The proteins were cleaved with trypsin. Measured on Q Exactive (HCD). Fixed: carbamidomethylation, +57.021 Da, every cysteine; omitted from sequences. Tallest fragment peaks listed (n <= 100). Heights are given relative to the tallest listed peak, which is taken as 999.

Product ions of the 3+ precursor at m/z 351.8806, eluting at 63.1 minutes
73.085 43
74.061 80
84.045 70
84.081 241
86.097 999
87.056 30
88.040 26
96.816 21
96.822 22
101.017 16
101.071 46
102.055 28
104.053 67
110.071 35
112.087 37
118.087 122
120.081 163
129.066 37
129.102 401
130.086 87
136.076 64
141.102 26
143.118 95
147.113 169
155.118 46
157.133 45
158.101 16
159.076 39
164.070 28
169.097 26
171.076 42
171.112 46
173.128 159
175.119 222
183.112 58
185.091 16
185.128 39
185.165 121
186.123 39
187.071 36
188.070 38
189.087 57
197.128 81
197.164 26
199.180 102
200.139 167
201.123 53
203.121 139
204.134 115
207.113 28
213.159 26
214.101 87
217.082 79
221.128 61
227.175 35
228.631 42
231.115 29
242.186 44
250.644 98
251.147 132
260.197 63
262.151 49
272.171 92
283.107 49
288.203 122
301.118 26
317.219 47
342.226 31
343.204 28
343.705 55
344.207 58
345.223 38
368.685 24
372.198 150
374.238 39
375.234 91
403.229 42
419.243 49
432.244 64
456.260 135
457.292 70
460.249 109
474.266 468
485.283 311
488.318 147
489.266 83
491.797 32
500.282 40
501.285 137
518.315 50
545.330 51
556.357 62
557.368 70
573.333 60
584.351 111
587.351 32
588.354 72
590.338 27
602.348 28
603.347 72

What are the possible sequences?
1. VIPAAAVDGLK - highly likely

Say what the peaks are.
74.061 -> y1++ | 84.081 -> imm K-NH3 | 86.097 -> imm L/I | 88.040 -> imm D | 129.102 -> y1-H2O+ | 130.086 -> y1-NH3+ | 147.113 -> y1+ | 185.165 -> a2+ | 213.159 -> b2+ | 242.186 -> y2-H2O+ | 260.197 -> y2+ | 317.219 -> y3+ | 432.244 -> y4+ | 602.348 -> y6+

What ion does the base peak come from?
The signal at m/z 86.097 is annotated imm L/I: the immonium ion of leucine or isoleucine.